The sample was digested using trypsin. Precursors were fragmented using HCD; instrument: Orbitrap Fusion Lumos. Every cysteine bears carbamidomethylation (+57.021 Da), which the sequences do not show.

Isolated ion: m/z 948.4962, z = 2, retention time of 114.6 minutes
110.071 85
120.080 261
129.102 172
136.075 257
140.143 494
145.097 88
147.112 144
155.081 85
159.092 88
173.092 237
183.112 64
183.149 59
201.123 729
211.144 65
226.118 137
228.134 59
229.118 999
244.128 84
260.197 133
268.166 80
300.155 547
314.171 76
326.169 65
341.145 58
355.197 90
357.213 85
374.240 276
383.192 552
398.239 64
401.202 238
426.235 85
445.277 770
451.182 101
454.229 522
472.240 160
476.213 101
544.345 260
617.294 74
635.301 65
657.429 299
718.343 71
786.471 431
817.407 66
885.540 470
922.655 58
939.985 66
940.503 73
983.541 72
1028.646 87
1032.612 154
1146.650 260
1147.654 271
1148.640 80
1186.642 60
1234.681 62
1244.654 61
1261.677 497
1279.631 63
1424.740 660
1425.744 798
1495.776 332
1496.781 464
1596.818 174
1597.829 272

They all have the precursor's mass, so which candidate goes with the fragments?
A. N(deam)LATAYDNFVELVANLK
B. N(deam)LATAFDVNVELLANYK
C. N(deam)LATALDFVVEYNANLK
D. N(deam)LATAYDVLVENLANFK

A
Count of matched b and y ions: 19 for A, 8 for B, 11 for C and 11 for D.

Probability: 0.98
Assignments: F immonium (120.080), y1-H2O (129.102), Y immonium (136.075), internal AT-CO (145.097), y1 (147.112), internal AT-H2O (155.081), internal AT (173.092), a2 (201.123), internal ATA-H2O (226.118), internal NL (228.134), b2 (229.118), internal ATA (244.128), y2 (260.197), b3 (300.155), y3-NH3 (357.213), y3 (374.240), b4-H2O (383.192), internal LVAN (398.239), b4 (401.202), y4 (445.277), internal TAYD (451.182), b5-H2O (454.229), b5 (472.240), internal DNFV (476.213), y5 (544.345), b6-H2O (617.294), b6 (635.301), y6 (657.429), y7 (786.471), y8 (885.540), p-NH3++ (939.985), y9 (1032.612), y10 (1146.650), y10 M+1 (1147.654), y11-NH3 (1244.654), y11 (1261.677), y12 (1424.740), y12 M+1 (1425.744), y13 (1495.776), y13 M+1 (1496.781), y14 (1596.818), y14 M+1 (1597.829)